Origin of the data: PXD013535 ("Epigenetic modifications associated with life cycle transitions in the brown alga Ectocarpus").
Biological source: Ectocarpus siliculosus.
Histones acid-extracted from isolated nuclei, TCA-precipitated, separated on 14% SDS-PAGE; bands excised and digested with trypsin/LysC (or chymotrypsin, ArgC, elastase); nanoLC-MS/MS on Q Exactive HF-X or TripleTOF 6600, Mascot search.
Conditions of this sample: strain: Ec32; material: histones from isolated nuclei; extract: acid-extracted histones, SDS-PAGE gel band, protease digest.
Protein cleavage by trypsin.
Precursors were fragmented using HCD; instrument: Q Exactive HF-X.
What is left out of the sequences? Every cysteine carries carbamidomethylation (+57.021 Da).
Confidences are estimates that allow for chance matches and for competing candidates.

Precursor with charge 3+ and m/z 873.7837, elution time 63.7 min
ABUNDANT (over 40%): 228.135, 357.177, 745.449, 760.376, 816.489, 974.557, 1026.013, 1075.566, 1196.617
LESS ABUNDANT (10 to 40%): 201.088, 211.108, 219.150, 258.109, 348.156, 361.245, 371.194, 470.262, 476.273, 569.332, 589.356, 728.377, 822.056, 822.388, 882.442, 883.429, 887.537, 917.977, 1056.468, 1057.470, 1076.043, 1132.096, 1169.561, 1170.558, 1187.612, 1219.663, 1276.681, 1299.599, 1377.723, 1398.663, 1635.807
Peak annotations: 211.108 (b2-NH3), 228.135 (b2), 258.109 (QE internal), 357.177 (b3), 361.245 (y3), 371.194 (QEL internal), 470.262 (b4), 476.273 (y4), 569.332 (b5), 589.356 (y5), 745.449 (y7), 816.489 (y8), 887.537 (y9), 917.977 (y19++), 974.557 (y10), 1026.013 (y21++), 1075.566 (y22++), 1132.096 (y23++), 1187.612 (y24-H2O++), 1196.617 (y24++), 1219.663 (y13), 1276.681 (y14), 1377.723 (y15), 1635.807 (y17)
First choice: VQELVTDAKEETGGSTSAAGVLDTLK
Estimated confidence: confident, 99%
Other contenders: none found
Molecular formula: C110H187N29O44
Calculated mass: 2618.3287 Da
Backbone bonds with an ion: 16 of 25
Protein's organism: Ectocarpus siliculosus
Observed mass: 2618.329 Da
Stretches of unproven order: V1-Q2, T6-D7, A8-K9, G14-T16, G20-V21, T24-K26